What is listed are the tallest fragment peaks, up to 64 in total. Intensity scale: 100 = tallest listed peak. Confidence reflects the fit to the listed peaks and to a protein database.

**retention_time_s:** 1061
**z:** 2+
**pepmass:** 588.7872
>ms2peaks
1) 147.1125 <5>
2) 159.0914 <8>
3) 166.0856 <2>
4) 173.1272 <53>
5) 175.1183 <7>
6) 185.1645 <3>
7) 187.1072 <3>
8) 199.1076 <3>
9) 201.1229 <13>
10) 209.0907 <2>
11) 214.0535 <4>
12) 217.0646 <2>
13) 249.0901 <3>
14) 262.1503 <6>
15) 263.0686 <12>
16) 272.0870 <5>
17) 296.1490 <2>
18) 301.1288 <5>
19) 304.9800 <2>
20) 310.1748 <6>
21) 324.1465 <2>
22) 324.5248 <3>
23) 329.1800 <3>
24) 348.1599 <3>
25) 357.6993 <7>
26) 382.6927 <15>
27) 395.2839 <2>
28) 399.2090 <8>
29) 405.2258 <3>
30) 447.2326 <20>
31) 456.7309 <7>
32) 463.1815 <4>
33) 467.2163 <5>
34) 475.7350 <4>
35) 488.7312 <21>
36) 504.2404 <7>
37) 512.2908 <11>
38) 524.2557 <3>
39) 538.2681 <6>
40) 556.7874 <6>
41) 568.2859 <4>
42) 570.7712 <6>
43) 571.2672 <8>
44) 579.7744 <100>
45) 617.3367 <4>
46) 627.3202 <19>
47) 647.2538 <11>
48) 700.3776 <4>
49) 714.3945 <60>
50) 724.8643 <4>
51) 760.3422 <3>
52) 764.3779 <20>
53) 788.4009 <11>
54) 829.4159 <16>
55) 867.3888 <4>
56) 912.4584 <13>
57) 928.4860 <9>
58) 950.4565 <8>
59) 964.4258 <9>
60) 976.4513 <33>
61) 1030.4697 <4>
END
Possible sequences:
#1 TVM(ox)DPAVHYK (99%)
Monoisotopic mass: 1175.5645 Da
Mass error: -3.9 ppm
Explained intensity: 64%
Source protein: Fcf2 pre-rRNA processing protein (At5g30495, F4KCY1)
Taxon: Arabidopsis thaliana
Order taken from the database: A6-V7
Peak assignments:
147.1125 y1
173.1272 a2
201.1229 b2
263.0686 M(ox)D internal
301.1288 HY internal
310.1748 y2
348.1599 b3
357.6993 y6++
405.2258 PAVH internal
447.2326 y3
456.7309 y8-CH4SO++
463.1815 b4
488.7312 y8++
538.2681 y9++
556.7874 p-CH4SO++
568.2859 PAVHY internal
579.7744 p-H2O++
617.3367 y5
714.3945 y6
829.4159 y7
867.3888 b8
912.4584 y8-CH4SO
976.4513 y8
1030.4697 b9
Probable second peptide in the scan: EPWHDIHSR/2 at m/z 588.78, with y1 175.1183, y2 262.1503, y3 399.2090, y4 512.2908, y5 627.3202, y6 764.3779, y7 950.4565

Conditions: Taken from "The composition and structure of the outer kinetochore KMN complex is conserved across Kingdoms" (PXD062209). Taxonomy: Arabidopsis thaliana. Recorded for this sample: material: cell suspension culture; extract: GSrhino affinity purification, on-bead digest. The enzyme used for digestion was trypsin. Measurements were performed with Q Exactive as the instrument.